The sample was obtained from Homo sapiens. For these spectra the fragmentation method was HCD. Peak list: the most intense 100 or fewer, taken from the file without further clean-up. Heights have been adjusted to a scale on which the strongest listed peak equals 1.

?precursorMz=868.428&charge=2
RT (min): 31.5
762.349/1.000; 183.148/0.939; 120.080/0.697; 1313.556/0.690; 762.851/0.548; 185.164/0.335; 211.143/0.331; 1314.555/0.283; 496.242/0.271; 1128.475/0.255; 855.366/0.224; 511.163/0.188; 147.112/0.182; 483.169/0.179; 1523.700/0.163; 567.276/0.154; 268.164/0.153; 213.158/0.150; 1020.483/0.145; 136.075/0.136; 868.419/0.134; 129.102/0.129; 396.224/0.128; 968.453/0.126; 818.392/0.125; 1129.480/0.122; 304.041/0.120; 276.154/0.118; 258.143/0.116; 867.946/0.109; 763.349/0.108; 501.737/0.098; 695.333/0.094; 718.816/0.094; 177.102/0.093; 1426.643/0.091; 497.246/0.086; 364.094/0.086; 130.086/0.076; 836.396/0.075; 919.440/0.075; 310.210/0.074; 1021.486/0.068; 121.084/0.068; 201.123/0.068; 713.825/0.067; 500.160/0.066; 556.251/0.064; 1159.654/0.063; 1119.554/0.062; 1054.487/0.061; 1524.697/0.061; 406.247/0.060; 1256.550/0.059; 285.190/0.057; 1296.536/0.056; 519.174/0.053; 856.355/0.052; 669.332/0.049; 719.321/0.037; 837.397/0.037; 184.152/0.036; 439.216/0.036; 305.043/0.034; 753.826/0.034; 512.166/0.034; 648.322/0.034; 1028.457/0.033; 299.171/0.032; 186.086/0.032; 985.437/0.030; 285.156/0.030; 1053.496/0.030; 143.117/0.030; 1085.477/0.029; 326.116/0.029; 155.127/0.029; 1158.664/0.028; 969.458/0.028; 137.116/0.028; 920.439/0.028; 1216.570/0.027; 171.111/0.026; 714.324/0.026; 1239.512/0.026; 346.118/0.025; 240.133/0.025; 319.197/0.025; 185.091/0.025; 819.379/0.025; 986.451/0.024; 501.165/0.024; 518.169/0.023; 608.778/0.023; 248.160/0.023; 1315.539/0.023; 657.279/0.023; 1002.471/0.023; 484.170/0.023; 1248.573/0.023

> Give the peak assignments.
147.112 is y1 +K | 276.154 is y2 +E | 439.216 is y3 +Y | 496.242 is y4 +G | 567.276 is y5 +A | 695.333 is y6 +Q | 855.366 is y7 +C[Carbamidomethyl] | 968.453 is y8 +L | 1128.475 is y9 +C[Carbamidomethyl] | 1256.550 is y10 +Q | 1313.556 is y11 +G | 657.279 is y11++ | 1426.643 is y12 +I | 713.825 is y12++ | 1523.700 is y13 +P | 762.349 is y13++ | 213.158 is b2 +LV | 310.210 is b3 +P | 129.102 is y1-H2O | 130.086 is y1-NH3 | 258.143 is y2-H2O | 1239.512 is y10-NH3 | 1296.536 is y11-NH3 | 753.826 is y13-NH3++ | 185.164 is a2 | 143.117 is int(IG-CO) | 171.111 is int(IG) | 183.148 is int(PI-CO) | 186.086 is int(GQ) | 211.143 is int(PI) | 268.164 is int(PIG) | 299.171 is int(IGQ) | 346.118 is int(GQC[Carbamidomethyl]) | 396.224 is int(PIGQ) | 556.251 is int(PIGQC[Carbamidomethyl]) | 669.332 is int(PIGQC[Carbamidomethyl]L) | 136.075 is immonium Y | 184.152 is int(PI-CO) iso1 | 497.246 is y4 iso1 | 714.324 is y12++ iso1 | 762.851 is y13++ iso1 | 763.349 is y13++ iso2 | 969.458 is y8 iso1 | 1129.480 is y9 iso1 | 1314.555 is y11 iso1 | 1524.697 is y13 iso1

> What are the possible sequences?
LVPIGQC[Carbamidomethyl]LC[Carbamidomethyl]QAGYEK, very strong

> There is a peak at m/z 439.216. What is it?
m/z 439.216, ion y3, the last 3 residues (YEK), charge 1+.

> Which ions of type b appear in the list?
b2 and b3.

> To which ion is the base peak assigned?
The ion y13++ gives the peak at m/z 762.349; it corresponds to the last 13 residues (PIGQCLCQAGYEK), charge 2+.